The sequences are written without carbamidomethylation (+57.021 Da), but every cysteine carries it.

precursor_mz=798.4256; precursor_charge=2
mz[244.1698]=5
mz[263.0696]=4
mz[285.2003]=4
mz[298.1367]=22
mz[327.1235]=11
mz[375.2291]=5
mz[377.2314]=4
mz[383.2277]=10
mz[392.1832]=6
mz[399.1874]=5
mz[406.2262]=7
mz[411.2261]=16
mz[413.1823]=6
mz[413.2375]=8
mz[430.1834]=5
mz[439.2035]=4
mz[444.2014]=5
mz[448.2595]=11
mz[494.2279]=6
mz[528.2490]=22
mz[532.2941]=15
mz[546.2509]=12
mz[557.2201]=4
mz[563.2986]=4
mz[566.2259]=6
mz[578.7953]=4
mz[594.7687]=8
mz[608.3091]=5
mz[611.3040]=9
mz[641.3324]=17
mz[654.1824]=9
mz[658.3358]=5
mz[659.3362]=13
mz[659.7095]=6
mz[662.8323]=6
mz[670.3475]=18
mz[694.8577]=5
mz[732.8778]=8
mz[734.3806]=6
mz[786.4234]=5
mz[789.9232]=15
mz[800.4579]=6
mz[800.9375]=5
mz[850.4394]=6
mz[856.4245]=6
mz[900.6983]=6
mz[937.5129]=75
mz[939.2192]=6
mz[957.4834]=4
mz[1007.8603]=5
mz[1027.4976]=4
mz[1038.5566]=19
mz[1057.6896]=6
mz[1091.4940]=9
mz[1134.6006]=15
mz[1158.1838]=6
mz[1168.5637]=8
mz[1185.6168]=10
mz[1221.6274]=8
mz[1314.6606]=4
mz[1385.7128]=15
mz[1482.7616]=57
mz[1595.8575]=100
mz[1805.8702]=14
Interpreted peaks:
* 375.2291 = y3
* 383.2277 = a4
* 411.2261 = b4
* 563.2986 = internal PAVHAS
* 641.3324 = b6-H2O
* 659.3362 = b6
* 670.3475 = y6
* 732.8778 = y14-H2O++
* 789.9232 = precursor-NH3++
* 937.5129 = y9
* 1038.5566 = y10
* 1134.6006 = b11
* 1185.6168 = y11
* 1221.6274 = b12
* 1314.6606 = y12
* 1385.7128 = y13
* 1482.7616 = y14
Possible peptides:
* LPAEFTPAVHASLDK	0.99
Mods: none
Chemical formula: C73H114N18O22
Theoretical neutral mass: 1594.8355 Da
Error: +0.7 ppm
Bonds covered: 9 of 14
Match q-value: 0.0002
Protein: Hemoglobin subunit alpha (HBA1, P69905)
Peptide ends: one end was not made by the enzyme
Order not fixed by the main ion series: P7-V9, H10-A11, L13-K15

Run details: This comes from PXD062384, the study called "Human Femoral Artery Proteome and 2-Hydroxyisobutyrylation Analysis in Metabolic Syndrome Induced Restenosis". Species of origin: Homo sapiens. Protease used: trypsin. Acquisition instrument: timsTOF Pro. Fragments with a clear isotope pattern were recalculated as singly charged ions.